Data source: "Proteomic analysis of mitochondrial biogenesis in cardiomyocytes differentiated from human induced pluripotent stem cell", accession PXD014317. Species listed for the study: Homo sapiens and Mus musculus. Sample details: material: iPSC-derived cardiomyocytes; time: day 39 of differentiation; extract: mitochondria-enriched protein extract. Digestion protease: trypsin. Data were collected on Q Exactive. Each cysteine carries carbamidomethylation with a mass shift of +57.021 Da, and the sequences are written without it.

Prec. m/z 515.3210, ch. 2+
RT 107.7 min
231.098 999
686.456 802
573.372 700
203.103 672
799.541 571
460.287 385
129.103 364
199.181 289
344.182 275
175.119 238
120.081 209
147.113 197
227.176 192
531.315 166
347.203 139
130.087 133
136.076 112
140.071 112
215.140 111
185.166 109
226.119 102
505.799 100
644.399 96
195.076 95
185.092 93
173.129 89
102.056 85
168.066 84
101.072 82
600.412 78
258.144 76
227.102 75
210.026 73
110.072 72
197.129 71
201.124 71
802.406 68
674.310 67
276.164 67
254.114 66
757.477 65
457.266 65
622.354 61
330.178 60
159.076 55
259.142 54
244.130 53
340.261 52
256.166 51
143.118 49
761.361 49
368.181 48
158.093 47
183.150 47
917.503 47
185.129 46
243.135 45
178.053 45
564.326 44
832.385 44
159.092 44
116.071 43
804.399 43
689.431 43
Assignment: TEIIILATR (prob. 0.99)
Modified residues: none | Cleavages seen: 7 of 8 | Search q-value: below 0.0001 | Observed mass: 1028.627 Da | Stretches of unproven order: T1-E2
Annotated peaks: 102.056 -> imm. E, 158.093 -> y1-17, 175.119 -> y1, 185.129 -> LA internal, 199.181 -> II-28 internal, 203.103 -> a2, 215.140 -> EI-28 internal, 227.176 -> II internal, 231.098 -> b2, 243.135 -> EI internal, 259.142 -> y2-17, 276.164 -> y2, 330.178 -> y3-17, 340.261 -> III internal, 344.182 -> b3, 347.203 -> y3, 457.266 -> b4, 460.287 -> y4, 573.372 -> y5, 686.456 -> y6, 799.541 -> y7